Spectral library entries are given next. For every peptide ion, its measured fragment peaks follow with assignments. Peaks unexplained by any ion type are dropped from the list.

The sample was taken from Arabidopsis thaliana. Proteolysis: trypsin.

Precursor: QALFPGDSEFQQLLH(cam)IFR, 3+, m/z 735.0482
155.081	12	int. PG
172.108	12	a_2
175.119	16	y_1
182.092	13	b_2-H2O
183.076	3	b_2-NH3
200.103	21	b_2
270.109	10	int. PGD
276.135	4	int. FQ
295.177	11	b_3-H2O
296.160	10	b_3-NH3
313.187	37	b_3
315.180	7	y_4++
322.188	16	y_2
357.141	5	int. PGDS
435.271	17	y_3
442.244	11	b_4-H2O
460.253	4	b_4
486.184	10	int. PGDSE
629.352	36	y_4
711.350	3	b_7-H2O
729.045	17	p-H2O+++
729.379	29	p-H2O+++ isotope
737.893	9	y_11++
742.435	23	y_5
795.410	4	y_12++
795.908	5	y_12++ isotope
815.401	3	y_13-NH3++
823.916	14	y_13++
855.517	14	y_6
863.438	3	y_14-H2O++
863.933	13	y_14-NH3++
872.443	100	y_14++
927.425	5	b_9-H2O
945.981	15	y_15++
946.478	23	y_15++ isotope
983.576	14	y_7
1111.636	16	y_8
1258.703	11	y_9
1474.776	4	y_11
Certainty: 90%